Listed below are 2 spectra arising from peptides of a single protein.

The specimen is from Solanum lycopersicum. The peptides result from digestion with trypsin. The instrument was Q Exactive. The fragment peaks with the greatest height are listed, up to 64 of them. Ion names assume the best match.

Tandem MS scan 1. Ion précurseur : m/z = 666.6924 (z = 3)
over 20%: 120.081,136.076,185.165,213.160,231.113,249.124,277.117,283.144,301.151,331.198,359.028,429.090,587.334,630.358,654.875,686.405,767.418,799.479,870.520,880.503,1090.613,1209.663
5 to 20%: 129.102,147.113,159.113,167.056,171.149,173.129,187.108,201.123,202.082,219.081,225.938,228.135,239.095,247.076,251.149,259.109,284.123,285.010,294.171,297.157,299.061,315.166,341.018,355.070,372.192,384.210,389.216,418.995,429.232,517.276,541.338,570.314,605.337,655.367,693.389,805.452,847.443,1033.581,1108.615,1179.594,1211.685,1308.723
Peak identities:
ion	m/z
immonium F	120.081
a(2)	249.124
b(2)	277.117
y(6)	767.418
y(10)	1209.663
int. NSV	301.151
y(7)	880.503
y(5)	630.358
y(9)-H2O	1090.613
y(11)++	654.875
y(1)	147.113
y(1)-H2O	129.102
y(4)	517.276
y(10)++	605.337
y(11)	1308.723
y(9)	1108.615
int. LNS-H2O	297.157
b(3)-H2O	372.192
y(3)	389.216
int. LNS	315.166
b(2)-H2O	259.109
y(6)++	384.210
Ranking:
- EFLNSVVTDIIHLQNQK [secure]

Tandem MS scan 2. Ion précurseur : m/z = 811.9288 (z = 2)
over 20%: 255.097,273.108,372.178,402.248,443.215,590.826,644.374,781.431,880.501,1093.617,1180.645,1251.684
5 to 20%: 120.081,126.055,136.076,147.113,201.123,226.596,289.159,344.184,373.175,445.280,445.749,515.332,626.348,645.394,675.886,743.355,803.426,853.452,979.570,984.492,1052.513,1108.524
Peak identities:
ion	m/z
y(12)	1251.684
b(3)	372.178
y(11)	1180.645
y(7)	781.431
y(8)	880.501
b(2)-H2O	255.097
b(4)	443.215
b(2)	273.108
y(6)	644.374
y(10)	1093.617
y(4)	402.248
y(11)++	590.826
y(9)	979.570
prec-NH3++	803.426
y(3)	289.159
y(12)++	626.348
a(3)	344.184
y(5)	515.332
b(7)	743.355
y(13)++	675.886
b(10)	1108.524
Ranking:
- (+42.01)-TEVASNVVHEILGGR [secure]
Apparently also in the isolation window: KGYEVLYMVDAIDEYSIGQLK, charge 3, m/z 812.08; its peaks: y(1) 147.113, y(4) 445.280, y(6) 645.394, b(7) 853.452, b(8) 984.492

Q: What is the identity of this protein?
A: ABC transporter F family member 4 (ABCF4, A0A3Q7HX06).

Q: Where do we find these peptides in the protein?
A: TEVASNVVHEILGGR (2-16), EFLNSVVTDIIHLQNQK (400-416).

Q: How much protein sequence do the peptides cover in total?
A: They account for 32 of the protein's 716 residues (4%).